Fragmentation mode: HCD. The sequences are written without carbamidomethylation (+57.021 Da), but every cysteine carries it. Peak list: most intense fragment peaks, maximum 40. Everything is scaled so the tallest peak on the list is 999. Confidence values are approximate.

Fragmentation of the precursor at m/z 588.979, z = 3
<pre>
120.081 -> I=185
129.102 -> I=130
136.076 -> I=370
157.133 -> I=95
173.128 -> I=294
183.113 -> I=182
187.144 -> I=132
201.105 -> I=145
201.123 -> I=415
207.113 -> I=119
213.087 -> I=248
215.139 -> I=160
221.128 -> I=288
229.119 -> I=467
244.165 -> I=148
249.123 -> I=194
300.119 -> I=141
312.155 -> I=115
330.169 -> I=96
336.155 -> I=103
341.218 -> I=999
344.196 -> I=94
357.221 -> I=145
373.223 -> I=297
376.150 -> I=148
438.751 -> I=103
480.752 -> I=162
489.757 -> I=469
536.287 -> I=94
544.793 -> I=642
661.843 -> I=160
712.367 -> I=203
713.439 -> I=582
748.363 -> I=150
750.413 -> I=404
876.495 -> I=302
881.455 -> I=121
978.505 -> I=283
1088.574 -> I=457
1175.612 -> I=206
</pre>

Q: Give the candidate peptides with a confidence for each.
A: LDITFSPDYPFKPPK (confidence 99%)

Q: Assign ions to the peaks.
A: immonium F = 120.081, y1-H2O = 129.102, immonium Y = 136.076, int IT-CO = 187.144, a2 = 201.123, int PD = 213.087, int IT = 215.139, int TF-CO = 221.128, b2 = 229.119, y2 = 244.165, int TF = 249.123, int SPD = 300.119, int TFS = 336.155, y3 = 341.218, y6^2+ = 357.221, int PFK = 373.223, int PDY = 376.150, y7^2+ = 438.751, int YPFK = 536.287, y9^2+ = 544.793, y11^2+ = 661.843, y12^2+ = 712.367, y6 = 713.439, int PDYPFK = 748.363, y7 = 876.495, y9 = 1088.574, y10 = 1175.612

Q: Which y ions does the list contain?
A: y2, y3, y6, y7, y9, y10, y11 and y12.

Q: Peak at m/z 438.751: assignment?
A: The signal at m/z 438.751 is annotated y7^2+: the last 7 residues (YPFKPPK), charge 2+.

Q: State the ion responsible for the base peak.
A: m/z 341.218 is assigned as y3, that is, the last 3 residues (PPK), charge 1+.